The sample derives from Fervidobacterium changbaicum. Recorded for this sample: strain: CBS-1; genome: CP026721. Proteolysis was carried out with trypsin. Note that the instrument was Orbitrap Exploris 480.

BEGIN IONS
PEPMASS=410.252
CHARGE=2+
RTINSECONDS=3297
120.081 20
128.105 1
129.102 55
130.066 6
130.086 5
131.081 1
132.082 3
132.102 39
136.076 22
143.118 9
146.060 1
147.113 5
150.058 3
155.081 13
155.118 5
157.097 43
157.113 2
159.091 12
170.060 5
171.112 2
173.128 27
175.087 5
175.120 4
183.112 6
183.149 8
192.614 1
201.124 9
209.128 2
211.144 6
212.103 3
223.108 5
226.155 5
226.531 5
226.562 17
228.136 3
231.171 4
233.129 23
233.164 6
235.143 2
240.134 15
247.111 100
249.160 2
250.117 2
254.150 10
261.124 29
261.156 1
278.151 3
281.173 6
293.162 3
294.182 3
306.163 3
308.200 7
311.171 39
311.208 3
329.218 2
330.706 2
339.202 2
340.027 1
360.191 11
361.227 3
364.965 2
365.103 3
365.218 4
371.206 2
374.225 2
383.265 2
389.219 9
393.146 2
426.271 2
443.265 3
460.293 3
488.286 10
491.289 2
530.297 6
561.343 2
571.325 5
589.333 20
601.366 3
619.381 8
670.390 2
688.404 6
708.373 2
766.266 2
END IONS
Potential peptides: {"SLKPYVL": 0.95}
Modifications: none | Matched intensity: 25% | Backbone bonds with an ion: 5 of 6 | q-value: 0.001 | From protein: LysM peptidoglycan-binding domain-containing protein (CBS1_02480, A0ABX5QQW4) | Protein's organism: Fervidobacterium changbaicum | Cleavage: one end was not made by the enzyme | Order not fixed by the main ion series: S1-L2
Ions assigned: 132.102 y1; 173.128 a2; 136.076 imm Y; 589.333 b5; 360.191 internal-PYV; 488.286 internal-KPYV; 201.124 b2; 389.219 internal-KPY; 619.381 y5; 688.404 b6; 183.112 b2-H2O; 571.325 b5-H2O; 231.171 y2; 311.208 b3-H2O; 426.271 b4; 491.289 y4; 561.343 a5; 670.390 b6-H2O; 329.218 b3